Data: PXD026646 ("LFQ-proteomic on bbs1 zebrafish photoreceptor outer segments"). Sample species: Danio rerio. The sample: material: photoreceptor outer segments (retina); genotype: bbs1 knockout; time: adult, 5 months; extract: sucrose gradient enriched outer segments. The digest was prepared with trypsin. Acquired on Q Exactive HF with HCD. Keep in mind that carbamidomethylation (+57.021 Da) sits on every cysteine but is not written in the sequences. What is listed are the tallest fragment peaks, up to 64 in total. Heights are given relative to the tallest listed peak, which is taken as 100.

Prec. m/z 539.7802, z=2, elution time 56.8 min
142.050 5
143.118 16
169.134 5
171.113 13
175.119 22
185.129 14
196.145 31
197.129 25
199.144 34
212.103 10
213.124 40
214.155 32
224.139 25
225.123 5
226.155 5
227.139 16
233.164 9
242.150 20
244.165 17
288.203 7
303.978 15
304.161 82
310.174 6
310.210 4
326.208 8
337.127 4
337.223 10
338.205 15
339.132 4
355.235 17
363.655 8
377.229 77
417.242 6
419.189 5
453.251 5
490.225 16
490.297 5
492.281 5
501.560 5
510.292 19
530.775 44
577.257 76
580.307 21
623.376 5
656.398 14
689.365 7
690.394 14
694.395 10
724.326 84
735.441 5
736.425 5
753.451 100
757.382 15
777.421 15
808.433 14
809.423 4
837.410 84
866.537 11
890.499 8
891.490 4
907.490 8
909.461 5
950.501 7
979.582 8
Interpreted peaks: 837.41 (y7); 724.33 (y6); 304.16 (y2); 577.26 (y5); 530.78 (precursor-H2O²⁺); 214.16 (a2); 224.14 (b2-H2O); 175.12 (y1); 242.15 (b2); 355.24 (b3); 490.23 (y4); 338.21 (b3-NH3); 757.38 (b7-H2O); 337.22 (b3-H2O); 950.50 (y8); 419.19 (y3); 225.12 (b2-NH3)
Top candidate: QLLFSADER (confidence 99%)
Mods: none
Calculated mass: 1077.5455 Da
Precursor error: +0.3 ppm
Explained intensity: 45%
Backbone bonds with an ion: 8 of 8
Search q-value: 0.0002
Protein: Fructose-bisphosphate aldolase C-B (aldocb, Q8JH70)
Protein positions: 61-69
Protein's organism: Danio rerio
Stretches of unproven order: none